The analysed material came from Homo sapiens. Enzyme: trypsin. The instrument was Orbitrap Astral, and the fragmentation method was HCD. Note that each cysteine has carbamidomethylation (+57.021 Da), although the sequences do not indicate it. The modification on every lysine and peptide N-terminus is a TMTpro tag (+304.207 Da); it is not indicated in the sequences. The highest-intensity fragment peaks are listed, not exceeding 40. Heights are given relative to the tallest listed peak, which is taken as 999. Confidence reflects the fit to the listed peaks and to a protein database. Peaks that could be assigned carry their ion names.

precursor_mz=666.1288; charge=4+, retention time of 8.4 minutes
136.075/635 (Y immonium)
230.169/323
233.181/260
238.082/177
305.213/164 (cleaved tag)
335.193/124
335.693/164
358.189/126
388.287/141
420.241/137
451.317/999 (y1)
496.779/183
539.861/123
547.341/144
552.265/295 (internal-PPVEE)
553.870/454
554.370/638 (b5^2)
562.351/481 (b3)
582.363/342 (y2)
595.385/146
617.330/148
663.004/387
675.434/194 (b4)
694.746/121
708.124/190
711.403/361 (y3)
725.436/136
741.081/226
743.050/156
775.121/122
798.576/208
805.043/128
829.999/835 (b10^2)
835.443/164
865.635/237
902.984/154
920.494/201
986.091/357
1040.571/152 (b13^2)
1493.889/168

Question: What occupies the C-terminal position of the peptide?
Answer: Lysine (K)

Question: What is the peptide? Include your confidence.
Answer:
* GTVIKPPVEEYEEMK (99%)